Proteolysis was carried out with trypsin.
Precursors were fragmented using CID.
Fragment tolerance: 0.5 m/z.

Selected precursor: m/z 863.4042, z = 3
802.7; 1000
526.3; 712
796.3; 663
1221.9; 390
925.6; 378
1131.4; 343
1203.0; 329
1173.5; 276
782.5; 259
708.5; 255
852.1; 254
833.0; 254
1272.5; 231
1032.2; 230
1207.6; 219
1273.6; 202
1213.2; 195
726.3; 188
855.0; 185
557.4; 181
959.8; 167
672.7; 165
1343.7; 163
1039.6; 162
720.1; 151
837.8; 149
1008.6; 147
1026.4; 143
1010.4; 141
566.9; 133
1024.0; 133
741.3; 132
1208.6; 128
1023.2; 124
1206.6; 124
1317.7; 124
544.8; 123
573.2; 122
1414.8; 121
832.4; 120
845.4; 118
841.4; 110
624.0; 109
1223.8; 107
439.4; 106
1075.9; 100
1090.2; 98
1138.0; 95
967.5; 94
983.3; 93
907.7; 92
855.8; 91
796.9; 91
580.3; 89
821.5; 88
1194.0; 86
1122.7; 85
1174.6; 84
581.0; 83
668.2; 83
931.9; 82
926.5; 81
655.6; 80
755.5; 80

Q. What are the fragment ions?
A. {"y4": 526.3, "y6 +AE": 726.3, "y9 +FEE": 1131.4, "y12^2 +VAN": 708.5, "y14^2 +TF": 832.4, "y17^2 +EQV": 1010.4, "y21^2": 1203.0, "b9": 925.6, "b10 +T": 1026.4, "b11 +F": 1173.5, "b12 +V": 1272.5, "b13 +A": 1343.7, "b15^2 +NF": 802.7, "b17^2 +EE": 931.9, "b18^2 +A": 967.5, "b19^2 +E": 1032.2, "b22^2 +SEY": 1221.9, "b9 isotope": 926.5, "b11 isotope": 1174.6, "b12 isotope": 1273.6}

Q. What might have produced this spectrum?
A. ALPEGTEQVTFVANFEEAESEYK (99%)

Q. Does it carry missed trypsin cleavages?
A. The peptide contains none.

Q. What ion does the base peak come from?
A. mz=802.7; ion=b15^2; description=the first 15 residues (ALPEGTEQVTFVANF), charge 2+

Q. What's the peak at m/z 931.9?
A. The ion b17^2 gives the peak at m/z 931.9; it corresponds to the first 17 residues (ALPEGTEQVTFVANFEE), charge 2+.

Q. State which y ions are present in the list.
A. y4, y6, y9, y12, y14, y17 and y21.